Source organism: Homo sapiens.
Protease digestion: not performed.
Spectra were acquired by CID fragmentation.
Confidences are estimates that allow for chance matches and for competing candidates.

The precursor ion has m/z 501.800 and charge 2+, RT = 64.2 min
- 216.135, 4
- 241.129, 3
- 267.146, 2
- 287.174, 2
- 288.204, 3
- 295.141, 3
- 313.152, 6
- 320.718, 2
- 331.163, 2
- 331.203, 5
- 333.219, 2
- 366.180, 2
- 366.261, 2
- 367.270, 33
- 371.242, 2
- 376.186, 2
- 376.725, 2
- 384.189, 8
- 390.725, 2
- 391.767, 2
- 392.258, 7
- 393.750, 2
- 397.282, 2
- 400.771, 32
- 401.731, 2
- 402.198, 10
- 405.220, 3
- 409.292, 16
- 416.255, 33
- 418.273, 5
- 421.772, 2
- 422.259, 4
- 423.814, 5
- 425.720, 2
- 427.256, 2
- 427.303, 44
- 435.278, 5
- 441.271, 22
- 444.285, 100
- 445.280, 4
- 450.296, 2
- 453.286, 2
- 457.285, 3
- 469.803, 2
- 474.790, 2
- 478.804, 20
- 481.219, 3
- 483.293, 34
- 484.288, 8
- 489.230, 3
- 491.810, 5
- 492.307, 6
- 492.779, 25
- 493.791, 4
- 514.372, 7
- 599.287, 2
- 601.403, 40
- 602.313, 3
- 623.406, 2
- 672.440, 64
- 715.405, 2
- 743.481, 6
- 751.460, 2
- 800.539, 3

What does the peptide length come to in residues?
9 residues in total.

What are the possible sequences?
DSKASLILR
ID confidence: 0.99

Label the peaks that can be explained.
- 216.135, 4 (int(SK))
- 241.129, 3 (?)
- 267.146, 2 (?)
- 287.174, 2 (?)
- 288.204, 3 (y2)
- 295.141, 3 (?)
- 313.152, 6 (b3-H2O)
- 320.718, 2 (?)
- 331.163, 2 (b3)
- 331.203, 5 (?)
- 333.219, 2 (?)
- 366.180, 2 (?)
- 366.261, 2 (?)
- 367.270, 33 (?)
- 371.242, 2 (?)
- 376.186, 2 (?)
- 376.725, 2 (?)
- 384.189, 8 (b4-H2O)
- 390.725, 2 (?)
- 391.767, 2 (y7-H2O^2)
- 392.258, 7 (y7-NH3^2)
- 393.750, 2 (?)
- 397.282, 2 (?)
- 400.771, 32 (y7^2)
- 401.731, 2 (?)
- 402.198, 10 (b4)
- 405.220, 3 (?)
- 409.292, 16 (?)
- 416.255, 33 (?)
- 418.273, 5 (?)
- 421.772, 2 (?)
- 422.259, 4 (?)
- 423.814, 5 (?)
- 425.720, 2 (?)
- 427.256, 2 (?)
- 427.303, 44 (?)
- 435.278, 5 (y8-H2O^2)
- 441.271, 22 (?)
- 444.285, 100 (y8^2)
- 445.280, 4 (?)
- 450.296, 2 (?)
- 453.286, 2 (?)
- 457.285, 3 (?)
- 469.803, 2 (?)
- 474.790, 2 (?)
- 478.804, 20 (?)
- 481.219, 3 (?)
- 483.293, 34 (?)
- 484.288, 8 (?)
- 489.230, 3 (b5)
- 491.810, 5 (?)
- 492.307, 6 (?)
- 492.779, 25 (?)
- 493.791, 4 (?)
- 514.372, 7 (y4)
- 599.287, 2 (?)
- 601.403, 40 (y5)
- 602.313, 3 (b6)
- 623.406, 2 (?)
- 672.440, 64 (y6)
- 715.405, 2 (b7)
- 743.481, 6 (?)
- 751.460, 2 (?)
- 800.539, 3 (y7)

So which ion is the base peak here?
The ion observed at m/z 444.285 is y8^2. It represents the last 8 residues (SKASLILR), charge 2+.

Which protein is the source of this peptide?
Integrin alpha-6 (ITGA6, P23229), residues 984 to 992.